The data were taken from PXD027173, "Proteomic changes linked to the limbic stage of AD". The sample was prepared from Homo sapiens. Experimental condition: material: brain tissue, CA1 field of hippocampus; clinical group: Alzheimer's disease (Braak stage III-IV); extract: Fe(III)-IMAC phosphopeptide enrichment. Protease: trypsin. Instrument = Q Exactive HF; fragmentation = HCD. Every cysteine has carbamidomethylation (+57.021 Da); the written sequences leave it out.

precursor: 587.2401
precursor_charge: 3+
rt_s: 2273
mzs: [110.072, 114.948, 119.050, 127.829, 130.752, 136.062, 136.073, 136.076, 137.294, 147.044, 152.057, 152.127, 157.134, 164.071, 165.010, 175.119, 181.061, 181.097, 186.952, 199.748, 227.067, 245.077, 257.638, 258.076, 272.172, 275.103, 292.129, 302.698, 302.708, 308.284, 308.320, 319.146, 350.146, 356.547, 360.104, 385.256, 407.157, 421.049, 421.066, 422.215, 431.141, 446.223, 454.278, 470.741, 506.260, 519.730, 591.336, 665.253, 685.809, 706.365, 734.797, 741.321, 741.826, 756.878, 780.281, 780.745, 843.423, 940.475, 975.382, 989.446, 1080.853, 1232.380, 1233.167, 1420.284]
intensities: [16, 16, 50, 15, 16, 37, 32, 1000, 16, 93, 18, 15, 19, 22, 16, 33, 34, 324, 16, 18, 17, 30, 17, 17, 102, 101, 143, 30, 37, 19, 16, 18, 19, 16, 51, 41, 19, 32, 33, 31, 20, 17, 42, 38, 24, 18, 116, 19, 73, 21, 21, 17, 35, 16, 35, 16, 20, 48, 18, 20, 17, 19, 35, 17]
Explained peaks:
175.12  y1 +R
272.17  y2 +P
385.26  y3 +L
519.73  y8(2+)
734.80  y12(2+)
292.13  b2 +YQ
407.16  b3 +D
454.28  y4-H3PO4
591.34  y5-H3PO4
706.37  y6-H3PO4
843.42  y7-H3PO4
422.22  y7-H3PO4(2+)
940.48  y8-H3PO4
470.74  y8-H3PO4(2+)
506.26  y9-H3PO4(2+)
685.81  y12-H3PO4(2+)
275.10  b2-NH3
227.07  int. DE-H2O
245.08  int. DE
350.15  int. PHD
360.10  int. DED
431.14  int. DEDA
110.07  Imm-H
136.08  Imm-Y
Ranked matches:
1. YQDEDAPHDHS[+79.9663]LPR	99%
Mods: phosphorylation on S11 | Formula: C71H103N22O29P | Monoisotopic mass: 1758.6999 Da | Mass error: -0.8 ppm | Share of listed intensity explained: 62% | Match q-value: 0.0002 | Protein match: Disks large homolog 2 (DLG2, Q15700) | Measured neutral mass: 1758.698 Da